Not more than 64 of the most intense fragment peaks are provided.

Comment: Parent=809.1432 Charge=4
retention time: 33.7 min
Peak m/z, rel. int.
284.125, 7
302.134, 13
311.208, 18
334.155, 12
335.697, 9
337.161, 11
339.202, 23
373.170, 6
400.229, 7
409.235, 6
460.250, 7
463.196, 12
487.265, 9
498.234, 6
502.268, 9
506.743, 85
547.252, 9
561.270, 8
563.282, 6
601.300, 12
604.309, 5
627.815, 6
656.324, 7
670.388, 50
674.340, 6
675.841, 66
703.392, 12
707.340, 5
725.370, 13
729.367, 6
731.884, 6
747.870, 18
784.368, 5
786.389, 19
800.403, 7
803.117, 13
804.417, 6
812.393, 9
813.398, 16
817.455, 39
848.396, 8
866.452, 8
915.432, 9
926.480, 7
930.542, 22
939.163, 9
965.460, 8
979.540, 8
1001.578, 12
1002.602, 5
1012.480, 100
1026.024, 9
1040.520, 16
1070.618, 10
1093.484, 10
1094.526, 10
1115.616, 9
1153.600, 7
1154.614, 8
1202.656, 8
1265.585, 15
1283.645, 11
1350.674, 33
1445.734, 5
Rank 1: TAPGAYLSGFGNEFATEAVPGALPEGQNSPQR (confidence 0.90)
Molecular formula: C142H213N39O48
Intensity explained: 52%
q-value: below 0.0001
Taxon: Myxococcus xanthus
Precursor neutral mass: 3232.544 Da
Residues the ladder does not order: T1-Y6, S8-F10, G11-E13, F14-A18, P20-A22, P30-R32
Assigned peaks: int. PEG at 284.13; int. ATE at 302.13; int. PGAL at 339.20; int. ATEA at 373.17; y3 at 400.23; y4 at 487.27; y9-NH3++ at 498.23; int. PGAYL at 502.27; y9++ at 506.74; b6 at 561.27; y10++ at 563.28; y5 at 601.30; b7 at 674.34; y13++ at 675.84; y14++ at 725.37; y6 at 729.37; y7 at 786.39; b9-H2O at 800.40; y8 at 915.43; b10 at 965.46; y9 at 1012.48; y20-H2O++ at 1040.52; b13 at 1265.59; y13 at 1350.67

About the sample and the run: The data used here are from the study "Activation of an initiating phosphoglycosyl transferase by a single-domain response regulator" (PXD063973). The sample was obtained from Myxococcus xanthus DK 1622. Conditions of this sample: strain: DK1622 background; material: cells. Digestion enzyme: trypsin. The measurements used Orbitrap Exploris 480 as the mass spectrometer and HCD for fragmentation.